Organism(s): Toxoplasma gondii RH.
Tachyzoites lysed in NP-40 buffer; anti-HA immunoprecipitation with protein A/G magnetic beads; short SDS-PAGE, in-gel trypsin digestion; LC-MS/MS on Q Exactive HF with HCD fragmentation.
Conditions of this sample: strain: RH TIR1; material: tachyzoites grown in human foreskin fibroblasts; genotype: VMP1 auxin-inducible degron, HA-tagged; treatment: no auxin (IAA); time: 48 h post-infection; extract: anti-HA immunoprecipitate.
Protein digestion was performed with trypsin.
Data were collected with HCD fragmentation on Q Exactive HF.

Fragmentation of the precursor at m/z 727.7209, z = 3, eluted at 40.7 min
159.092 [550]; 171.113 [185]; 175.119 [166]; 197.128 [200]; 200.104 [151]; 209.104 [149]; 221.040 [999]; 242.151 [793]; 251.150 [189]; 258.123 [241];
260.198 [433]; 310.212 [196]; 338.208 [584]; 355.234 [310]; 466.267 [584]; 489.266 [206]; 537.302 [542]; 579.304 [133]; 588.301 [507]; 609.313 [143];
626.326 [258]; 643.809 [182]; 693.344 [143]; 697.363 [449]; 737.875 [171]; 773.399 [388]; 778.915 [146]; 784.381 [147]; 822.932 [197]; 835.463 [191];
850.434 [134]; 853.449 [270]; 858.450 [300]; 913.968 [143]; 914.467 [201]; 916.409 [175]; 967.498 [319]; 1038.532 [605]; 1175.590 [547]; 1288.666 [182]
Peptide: (-17.03)-QLLQAVAWLHANGVAHNDLK
Match confidence: 0.99
Mods: cyclisation to pyroglutamate on the N-terminus | Chemical formula: C99H153N29O27 | Theoretical neutral mass: 2180.1491 Da | Intensity explained: 79% | Cleavages seen: 14 of 19 | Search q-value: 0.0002
Peak assignments: 159.092 -> W immonium, 171.113 -> internal-AV, 197.128 -> a2, 200.104 -> internal-QA, 209.104 -> internal-HA, 242.151 -> internal-LQ, 251.150 -> internal-LH, 258.123 -> internal-AW, 260.198 -> y2, 310.212 -> a3, 338.208 -> b3, 355.234 -> internal-LLQ, 466.267 -> b4, 489.266 -> y4, 537.302 -> b5, 588.301 -> y11^2, 626.326 -> y5, 697.363 -> y6, 737.875 -> y13^2, 773.399 -> y14^2, 822.932 -> y15^2, 853.449 -> y8, 858.450 -> y16^2, 913.968 -> y17-NH3^2, 914.467 -> y17-NH3^2 13C, 967.498 -> y9, 1038.532 -> y10, 1175.590 -> y11, 1288.666 -> y12